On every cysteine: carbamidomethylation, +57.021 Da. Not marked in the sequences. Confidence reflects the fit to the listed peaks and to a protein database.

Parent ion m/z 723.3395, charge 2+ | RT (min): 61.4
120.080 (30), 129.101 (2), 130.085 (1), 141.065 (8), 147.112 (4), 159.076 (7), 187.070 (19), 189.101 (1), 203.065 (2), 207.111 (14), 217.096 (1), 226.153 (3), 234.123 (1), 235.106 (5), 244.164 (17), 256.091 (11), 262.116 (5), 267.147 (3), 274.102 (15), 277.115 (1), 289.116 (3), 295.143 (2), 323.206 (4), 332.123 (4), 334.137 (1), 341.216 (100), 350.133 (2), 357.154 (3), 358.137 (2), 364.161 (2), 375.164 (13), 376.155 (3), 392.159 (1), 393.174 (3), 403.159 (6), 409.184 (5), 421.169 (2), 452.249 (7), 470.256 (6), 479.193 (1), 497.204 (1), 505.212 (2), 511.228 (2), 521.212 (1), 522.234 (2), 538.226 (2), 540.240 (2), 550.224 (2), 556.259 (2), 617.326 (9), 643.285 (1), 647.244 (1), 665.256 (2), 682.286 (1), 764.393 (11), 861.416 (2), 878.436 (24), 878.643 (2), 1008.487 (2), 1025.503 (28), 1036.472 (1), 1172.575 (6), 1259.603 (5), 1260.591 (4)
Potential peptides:
- ADSFFNFFEPPK [99%]
Molecular formula: C71H92N14O19; Calculated monoisotopic mass: 1444.6663 Da; Precursor mass error: -1.3 ppm; Intensity explained: 86%; Bond coverage: 10 of 11; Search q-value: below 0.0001; Protein match: Nucleosome assembly protein 1-like 1 (nap-1, Q19007); Order not fixed by the main ion series: A1-D2
Explained peaks: 147.112: y1+; 244.164: y2+; 341.216: y3+; 470.256: y4+; 617.326: y5+; 764.393: y6+; 878.436: y7+; 1025.503: y8+; 1172.575: y9+; 1259.603: y10+; 187.070: b2+; 274.102: b3+; 421.169: b4+; 682.286: b6+; 129.101: y1-H2O+; 130.085: y1-NH3+; 226.153: y2-H2O+; 323.206: y3-H2O+; 452.249: y4-H2O+; 861.416: y7-NH3+; 256.091: b3-H2O+; 403.159: b4-H2O+; 550.224: b5-H2O+; 665.256: b6-NH3+; 159.076: a2+; 393.174: a4+; 203.065: int. DS; 207.111: int. SF-CO; 217.096: int. SF-H2O; 234.123: int. FN-CO; 235.106: int. SF; 262.116: int. FN; 267.147: int. FF-CO; 277.115: int. FE; 295.143: int. FF; 332.123: int. DSF-H2O; 350.133: int. DSF; 409.184: int. FFN; 538.226: int. NFFE; 120.080: imm. F

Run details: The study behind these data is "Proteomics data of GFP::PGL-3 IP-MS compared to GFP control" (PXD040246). The sample is from Caenorhabditis elegans. Experimental condition: material: embryos; treatment: heat stress (26 °C); extract: GFP-Trap immunoprecipitation. Enzyme used for proteolysis: trypsin. Instrument and fragmentation method: Orbitrap Exploris 480, HCD.